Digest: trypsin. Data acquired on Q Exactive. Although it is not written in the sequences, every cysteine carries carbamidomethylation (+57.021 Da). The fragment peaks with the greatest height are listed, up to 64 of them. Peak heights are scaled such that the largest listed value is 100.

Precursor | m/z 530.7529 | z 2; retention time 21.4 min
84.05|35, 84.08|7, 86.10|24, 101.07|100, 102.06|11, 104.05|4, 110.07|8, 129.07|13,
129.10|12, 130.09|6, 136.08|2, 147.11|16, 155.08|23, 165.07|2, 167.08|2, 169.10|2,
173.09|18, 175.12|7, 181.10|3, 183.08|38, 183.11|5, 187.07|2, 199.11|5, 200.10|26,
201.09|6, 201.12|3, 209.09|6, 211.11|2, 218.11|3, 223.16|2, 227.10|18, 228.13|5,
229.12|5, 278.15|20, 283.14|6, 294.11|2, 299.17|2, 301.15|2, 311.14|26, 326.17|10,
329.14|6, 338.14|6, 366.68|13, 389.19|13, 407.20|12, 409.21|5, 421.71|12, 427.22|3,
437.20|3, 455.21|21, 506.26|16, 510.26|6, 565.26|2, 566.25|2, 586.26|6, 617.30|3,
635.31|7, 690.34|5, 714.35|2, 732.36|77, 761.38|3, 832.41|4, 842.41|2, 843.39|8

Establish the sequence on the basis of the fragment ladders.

The precursor's neutral mass is 1059.491 Da, given m/z 530.7529 and charge 2+.

Beginning at water plus a proton (19.018), read the y ions from the C-terminus:
y1 147.11: +128.09 = K
y2 278.15: +131.04 = M
y3 407.20: +129.05 = E
y4 506.26: +99.06 = V
y5 635.31: +129.05 = E
y6 732.36: +97.05 = P
Whole peptide (MH+) minus the last y ion: 328.14 = an unresolved gap

The b ions, taken from the N-terminus, build up from a proton (1.007):
b2 201.09: +200.08 = perhaps A + E (order unknown)
b3 329.14: +128.05 = Q

What the steps support is {200.08}QPEVEMK; they leave the rest open.

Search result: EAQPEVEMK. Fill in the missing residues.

Gap 200.08 -> EA (200.080)
Calculated mass 1059.491 Da; observed 1059.491 Da.

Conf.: 99%
Peak identities: 147.11: y1, 278.15: y2, 407.20: y3, 506.26: y4, 635.31: y5, 732.36: y6, 366.68: y6^2+, 201.09: b2, 329.14: b3, 129.10: y1-H2O, 130.09: y1-NH3, 389.19: y3-H2O, 617.30: y5-H2O, 714.35: y6-H2O, 842.41: y7-H2O, 843.39: y7-NH3, 421.71: y7-H2O^2+, 183.08: b2-H2O, 311.14: b3-H2O, 102.06: a1, 173.09: a2, 301.15: a3, 199.11: PE-CO internal, 200.10: AQ internal, 201.12: EV-CO internal, 209.09: PE-H2O internal, 211.11: EV-H2O internal, 227.10: PE internal, 229.12: EV internal, 326.17: PEV internal, 455.21: PEVE internal, 586.26: PEVEM internal, 84.05: E-H2O immonium, 84.08: K-NH3 immonium, 101.07: Q immonium, 104.05: M immonium